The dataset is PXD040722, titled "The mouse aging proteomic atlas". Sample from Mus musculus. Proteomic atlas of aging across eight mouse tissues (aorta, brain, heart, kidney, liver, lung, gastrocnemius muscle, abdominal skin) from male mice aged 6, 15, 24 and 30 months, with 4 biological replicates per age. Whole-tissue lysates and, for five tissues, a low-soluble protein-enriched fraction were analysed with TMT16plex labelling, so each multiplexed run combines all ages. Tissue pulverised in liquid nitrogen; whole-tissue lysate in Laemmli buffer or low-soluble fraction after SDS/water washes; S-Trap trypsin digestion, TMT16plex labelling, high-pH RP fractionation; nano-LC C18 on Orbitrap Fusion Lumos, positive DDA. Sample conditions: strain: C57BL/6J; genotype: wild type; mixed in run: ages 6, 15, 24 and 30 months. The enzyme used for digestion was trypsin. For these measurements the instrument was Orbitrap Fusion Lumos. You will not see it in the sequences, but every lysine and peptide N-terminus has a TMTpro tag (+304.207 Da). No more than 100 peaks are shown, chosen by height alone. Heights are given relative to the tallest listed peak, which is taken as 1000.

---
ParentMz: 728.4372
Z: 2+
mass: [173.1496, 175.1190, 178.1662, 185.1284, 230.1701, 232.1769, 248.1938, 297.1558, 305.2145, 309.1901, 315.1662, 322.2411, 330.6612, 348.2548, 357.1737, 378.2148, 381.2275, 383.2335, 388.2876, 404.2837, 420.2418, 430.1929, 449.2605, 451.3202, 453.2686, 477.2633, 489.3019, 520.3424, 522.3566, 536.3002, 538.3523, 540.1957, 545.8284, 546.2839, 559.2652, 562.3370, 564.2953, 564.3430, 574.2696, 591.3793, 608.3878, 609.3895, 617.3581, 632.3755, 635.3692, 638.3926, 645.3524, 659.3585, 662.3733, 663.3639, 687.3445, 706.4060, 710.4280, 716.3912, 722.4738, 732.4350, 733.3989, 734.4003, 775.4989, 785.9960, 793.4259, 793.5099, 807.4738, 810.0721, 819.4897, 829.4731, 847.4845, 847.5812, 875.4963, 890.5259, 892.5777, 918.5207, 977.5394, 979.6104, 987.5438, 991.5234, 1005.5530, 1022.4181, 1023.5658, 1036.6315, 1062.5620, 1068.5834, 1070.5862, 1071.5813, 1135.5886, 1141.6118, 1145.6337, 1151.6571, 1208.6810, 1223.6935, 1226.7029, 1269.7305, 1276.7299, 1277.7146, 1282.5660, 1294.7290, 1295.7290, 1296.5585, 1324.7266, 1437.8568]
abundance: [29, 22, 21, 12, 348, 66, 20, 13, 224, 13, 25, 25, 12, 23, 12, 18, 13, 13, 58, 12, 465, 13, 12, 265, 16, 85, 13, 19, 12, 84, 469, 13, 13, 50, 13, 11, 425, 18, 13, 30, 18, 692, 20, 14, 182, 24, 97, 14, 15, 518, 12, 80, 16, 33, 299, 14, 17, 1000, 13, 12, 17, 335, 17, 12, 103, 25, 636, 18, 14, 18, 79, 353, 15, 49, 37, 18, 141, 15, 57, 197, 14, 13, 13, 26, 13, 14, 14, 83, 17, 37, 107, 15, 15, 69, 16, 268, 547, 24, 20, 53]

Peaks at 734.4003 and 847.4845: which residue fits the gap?
A difference of 113.0842 is observed; it matches leucine or isoleucine (L/I), residue mass 113.0841.

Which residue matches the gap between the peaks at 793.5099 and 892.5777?
The spacing of 99.0678 matches valine (V), whose residue mass is 99.0684.

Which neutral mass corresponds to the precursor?
1454.860 Da. Working: subtract the proton mass 1.00728 from the m/z, then multiply by 2.

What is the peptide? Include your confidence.
DGSVAIASK [99%]

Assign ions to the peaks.
185.1284	internal-AI
305.2145	cleaved tag
315.1662	internal-GSVA
420.2418	b1
451.3202	y1
477.2633	b2
520.3424	y2-18
536.3002	a3
538.3523	y2
546.2839	b3-18
564.2953	b3
591.3793	y3-18
609.3895	y3
635.3692	a4
645.3524	b4-18
663.3639	b4
706.4060	a5
716.3912	b5-18
722.4738	y4
734.4003	b5
775.4989	y5-18
793.5099	y5
819.4897	a6
829.4731	b6-18
847.4845	b6
890.5259	a7
892.5777	y6
918.5207	b7
979.6104	y7
987.5438	b8-18
1005.5530	b8
1036.6315	y8

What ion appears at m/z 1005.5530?
The m/z 1005.5530 peak is b8, meaning the first 8 residues (DGSVAIAS), charge 1+.